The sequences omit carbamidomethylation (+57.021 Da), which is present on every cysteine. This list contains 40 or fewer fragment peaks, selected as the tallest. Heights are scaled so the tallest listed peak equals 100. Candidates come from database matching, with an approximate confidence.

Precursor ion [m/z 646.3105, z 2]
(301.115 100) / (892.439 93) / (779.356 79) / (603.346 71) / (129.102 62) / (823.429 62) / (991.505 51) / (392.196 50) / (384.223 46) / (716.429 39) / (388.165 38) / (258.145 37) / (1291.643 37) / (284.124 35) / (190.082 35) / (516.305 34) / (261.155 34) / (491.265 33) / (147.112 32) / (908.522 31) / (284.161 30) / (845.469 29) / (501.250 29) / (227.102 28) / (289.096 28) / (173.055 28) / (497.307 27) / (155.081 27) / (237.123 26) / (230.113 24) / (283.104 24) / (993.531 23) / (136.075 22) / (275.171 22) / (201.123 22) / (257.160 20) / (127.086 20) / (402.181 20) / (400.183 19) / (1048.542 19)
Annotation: y1 +K 147.112, y2 +N 261.155, y3 +M 392.196, y4 +V 491.265, y6 +CQ 779.356, y7 +L 892.439, y8 +V 991.505, b2 +DG 173.055, b3 +Q 301.115, b4 +V 400.183, y1-18 129.102, b3-18 283.104, int CQV 388.165, int LCQ 402.181, int QVLC 501.250
Leading candidate: DGQVLCQVMNK
ID confidence: 0.99
Modified residues: only the fixed ones; Chemical formula: C52H90N16O18S2; Error: +0.3 ppm; Matched intensity: 46%; Protein: Calponin (g.21013, A0A1B6GRM7); Observed mass: 1290.606 Da; Residues the ladder does not order: D1-G2, C6-Q7

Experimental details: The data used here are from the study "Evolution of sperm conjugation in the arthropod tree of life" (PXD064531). Conditions of this sample: organism: Cuerna striata; material: spermatostyles (pooled from several males); extract: SDS-PAGE gel slice, in-gel tryptic digest; fraction: gel slice 3. Digestion protease: trypsin. The mass spectrometer was Orbitrap Fusion Lumos.